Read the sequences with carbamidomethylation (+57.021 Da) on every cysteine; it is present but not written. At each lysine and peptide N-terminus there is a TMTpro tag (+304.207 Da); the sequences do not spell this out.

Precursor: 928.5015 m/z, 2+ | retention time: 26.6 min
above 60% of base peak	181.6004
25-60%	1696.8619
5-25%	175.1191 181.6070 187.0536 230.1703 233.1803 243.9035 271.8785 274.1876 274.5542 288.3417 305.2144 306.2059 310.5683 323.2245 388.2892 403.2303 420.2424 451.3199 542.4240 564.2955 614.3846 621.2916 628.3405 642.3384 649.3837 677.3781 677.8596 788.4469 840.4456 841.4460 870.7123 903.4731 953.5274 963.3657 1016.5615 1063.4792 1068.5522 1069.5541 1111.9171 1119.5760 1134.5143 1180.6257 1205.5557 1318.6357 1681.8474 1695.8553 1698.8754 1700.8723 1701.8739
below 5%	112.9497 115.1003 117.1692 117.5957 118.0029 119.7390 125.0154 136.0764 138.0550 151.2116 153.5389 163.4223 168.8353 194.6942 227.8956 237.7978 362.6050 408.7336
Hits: {"DSGIYLDSSYK": "99%"}
PTMs: only the fixed ones
Molecular formula: C71[13C]14H132N14[15N]4O27
Calculated mass: 1854.9860 Da
Precursor mass error: +1.3 ppm
Explained intensity: 24%
Protein: Caspase-3 (Casp3, P70677)
Position in protein: 28-38
Labelled peaks: 136.0764 imm(Y), 305.2144 intact tag, 420.2424 b1, 451.3199 y1, 564.2955 b3, 614.3846 y2, 649.3837 a4, 677.3781 b4, 788.4469 y4, 840.4456 b5, 903.4731 y5, 953.5274 b6, 1016.5615 y6, 1068.5522 b7

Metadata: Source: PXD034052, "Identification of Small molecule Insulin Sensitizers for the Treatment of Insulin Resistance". The sample was taken from Mus musculus. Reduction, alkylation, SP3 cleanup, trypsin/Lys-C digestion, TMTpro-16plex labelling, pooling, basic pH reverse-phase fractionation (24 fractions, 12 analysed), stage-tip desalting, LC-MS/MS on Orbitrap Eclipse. The sample: multiplex: pooled TMTpro-16plex channels of mixed experimental conditions. The proteins had been digested by trypsin. Data were collected with HCD fragmentation on Orbitrap Eclipse.